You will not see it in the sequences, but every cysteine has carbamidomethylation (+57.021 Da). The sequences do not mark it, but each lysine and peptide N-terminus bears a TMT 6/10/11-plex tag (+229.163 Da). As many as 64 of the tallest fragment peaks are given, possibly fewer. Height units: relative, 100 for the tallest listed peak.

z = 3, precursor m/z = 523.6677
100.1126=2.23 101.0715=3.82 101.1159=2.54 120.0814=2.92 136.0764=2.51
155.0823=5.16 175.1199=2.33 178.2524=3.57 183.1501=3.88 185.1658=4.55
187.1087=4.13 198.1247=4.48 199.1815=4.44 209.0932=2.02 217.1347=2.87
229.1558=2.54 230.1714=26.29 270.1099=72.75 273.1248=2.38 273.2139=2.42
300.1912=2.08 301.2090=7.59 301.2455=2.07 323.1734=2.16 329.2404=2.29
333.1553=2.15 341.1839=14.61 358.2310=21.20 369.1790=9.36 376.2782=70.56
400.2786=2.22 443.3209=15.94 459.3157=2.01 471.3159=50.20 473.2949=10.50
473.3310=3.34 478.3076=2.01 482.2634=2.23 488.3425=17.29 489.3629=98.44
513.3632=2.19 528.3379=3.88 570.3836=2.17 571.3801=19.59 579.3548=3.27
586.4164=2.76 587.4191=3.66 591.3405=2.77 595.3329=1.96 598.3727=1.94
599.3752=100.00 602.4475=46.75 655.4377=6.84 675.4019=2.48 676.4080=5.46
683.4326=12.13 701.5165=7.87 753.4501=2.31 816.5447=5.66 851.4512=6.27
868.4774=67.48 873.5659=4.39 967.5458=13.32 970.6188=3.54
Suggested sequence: AGLQPGDVIIK, probability 99%
PTMs: only the fixed ones
Monoisotopic mass: 1567.9703 Da
Bonds covered: 10 of 10
Organism: Desulfitobacterium hafniense
Interpreted peaks: y1 (376.2782), y2 (489.3629), y3 (602.4475), y4 (701.5165), y5 (816.5447), y6 (873.5659), y7 (970.6188), b1 (301.2090), b2 (358.2310), b3 (471.3159), b4 (599.3752), b6 (753.4501), b7 (868.4774), b8 (967.5458), b7-NH3 (851.4512), a1 (273.2139), a3 (443.3209), a4 (571.3801), int(PG) (155.0823), int(PGD) (270.1099), int(PGDV) (369.1790), int(PGDVI) (482.2634), imm. Q (101.0715), whole tag (230.1714)

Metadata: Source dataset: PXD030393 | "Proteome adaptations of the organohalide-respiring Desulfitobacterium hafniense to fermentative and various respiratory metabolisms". The sample was sourced from Desulfitobacterium hafniense DCB-2. Conditions of this sample: strain: DCB-2; material: cells; extract: OFF-Gel peptide fraction; fraction: 07. Proteolysis was carried out with trypsin. Fragmentation by HCD; spectra measured on Orbitrap Fusion Lumos.